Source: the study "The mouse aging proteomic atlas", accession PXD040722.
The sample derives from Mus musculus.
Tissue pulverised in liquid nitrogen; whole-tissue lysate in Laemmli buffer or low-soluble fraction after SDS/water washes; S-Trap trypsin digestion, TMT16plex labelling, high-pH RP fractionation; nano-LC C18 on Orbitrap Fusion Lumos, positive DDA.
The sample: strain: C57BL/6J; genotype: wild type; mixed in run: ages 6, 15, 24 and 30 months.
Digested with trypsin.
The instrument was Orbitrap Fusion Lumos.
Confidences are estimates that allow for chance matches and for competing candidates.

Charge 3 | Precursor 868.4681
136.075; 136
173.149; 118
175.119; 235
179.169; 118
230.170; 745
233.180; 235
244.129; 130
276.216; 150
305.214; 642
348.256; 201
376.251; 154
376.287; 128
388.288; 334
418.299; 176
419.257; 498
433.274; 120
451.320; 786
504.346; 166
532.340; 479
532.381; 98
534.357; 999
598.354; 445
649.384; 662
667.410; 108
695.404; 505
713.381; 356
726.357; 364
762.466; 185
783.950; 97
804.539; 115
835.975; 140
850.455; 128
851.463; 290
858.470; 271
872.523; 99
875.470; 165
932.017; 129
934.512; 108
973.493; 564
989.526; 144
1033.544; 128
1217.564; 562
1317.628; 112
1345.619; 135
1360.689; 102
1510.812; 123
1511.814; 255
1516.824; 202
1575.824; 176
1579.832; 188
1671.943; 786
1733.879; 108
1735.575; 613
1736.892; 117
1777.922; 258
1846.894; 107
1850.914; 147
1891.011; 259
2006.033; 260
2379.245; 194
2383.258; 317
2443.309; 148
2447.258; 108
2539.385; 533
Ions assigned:
451.320 → y1 +K[TMTpro]
598.354 → y2 +M[Oxidation]
713.381 → y3 +N[Deamidated]
419.257 → b1 +[TMTpro]-N
532.340 → b2 +L
695.404 → b3 +Y
858.470 → b4 +Y
973.493 → b5 +D
1217.564 → b7 +ED
1345.619 → b8 +Q
1777.922 → b9 +K[TMTpro]
1891.011 → b10 +L
2006.033 → b11 +N[Deamidated]
534.357 → y2-CH4SO
649.384 → y3-CH4SO
762.466 → y4-CH4SO
504.346 → a2
667.410 → a3
1317.628 → a8
136.075 → immonium Y
305.214 → tag ion
Call: [TMTpro]-NLYYDEDQK[TMTpro]LN[Deamidated]M[Oxidation]K[TMTpro]
Confidence: 0.99
PTMs: a TMTpro tag on the N-terminus, a TMTpro tag on K9, deamidation on N11, oxidation on M12 and a TMTpro tag on K13; Elemental formula: C97[13C]21H186N20[15N]6O36S; Calculated monoisotopic mass: 2602.3770 Da; Precursor mass error: +2.1 ppm; Share of listed intensity explained: 48%; Bond coverage: 11 of 12; Measured neutral mass: 2602.382 Da; Order taken from the database: E6-D7